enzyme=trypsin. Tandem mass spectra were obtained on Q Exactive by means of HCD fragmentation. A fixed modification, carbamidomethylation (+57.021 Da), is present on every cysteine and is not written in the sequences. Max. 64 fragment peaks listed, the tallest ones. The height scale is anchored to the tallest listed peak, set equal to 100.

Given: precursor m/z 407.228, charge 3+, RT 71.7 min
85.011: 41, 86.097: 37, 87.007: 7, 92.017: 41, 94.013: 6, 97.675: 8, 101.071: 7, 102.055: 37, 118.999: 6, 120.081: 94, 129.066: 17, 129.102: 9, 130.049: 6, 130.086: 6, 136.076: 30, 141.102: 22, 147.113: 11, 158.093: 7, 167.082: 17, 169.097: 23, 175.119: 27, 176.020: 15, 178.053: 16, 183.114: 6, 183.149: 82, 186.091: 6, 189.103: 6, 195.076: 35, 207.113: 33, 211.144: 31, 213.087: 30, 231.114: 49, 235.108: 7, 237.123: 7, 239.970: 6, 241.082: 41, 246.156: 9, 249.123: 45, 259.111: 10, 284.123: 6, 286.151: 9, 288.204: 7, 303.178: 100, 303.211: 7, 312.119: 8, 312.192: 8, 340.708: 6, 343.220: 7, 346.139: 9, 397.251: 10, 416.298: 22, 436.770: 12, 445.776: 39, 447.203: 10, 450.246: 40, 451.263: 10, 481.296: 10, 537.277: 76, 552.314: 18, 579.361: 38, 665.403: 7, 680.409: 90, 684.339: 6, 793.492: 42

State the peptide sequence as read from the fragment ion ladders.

The precursor is at m/z 407.228, its charge is 3+, and its neutral mass is 1218.662 Da.

y series from the C-terminal end, starting value H2O + H+ (19.018):
y1 147.113: +128.095 = K
y2 303.211: +156.098 = R
y3 416.298: +113.087 = L/I
y4 579.361: +163.063 = Y
y5 680.409: +101.048 = T
y6 793.492: +113.083 = L/I
The whole peptide (MH+) lies 426.18 above the last y ion, matching a gap, left open

Sequence with mass gaps: (426.18 Da)LTYLRK. L = Leu or Ile.

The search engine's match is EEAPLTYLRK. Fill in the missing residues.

EEAP weighs 426.175, for the gap of 426.18.
The whole peptide comes to 1218.661 Da, against 1218.662 measured.

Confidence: confident, 99%
Fragment ions: 86.097 [imm(L/I)], 102.055 [a1], 129.102 [y1-H2O], 130.086 [y1-NH3], 136.076 [imm(Y)], 147.113 [y1], 241.082 [b2-H2O], 303.211 [y2], 312.119 [b3-H2O], 312.192 [internal-PLT], 340.708 [y5²⁺], 397.251 [y6²⁺], 416.298 [y3], 436.770 [y7-H2O²⁺], 445.776 [y7²⁺], 481.296 [y8²⁺], 579.361 [y4], 680.409 [y5], 793.492 [y6]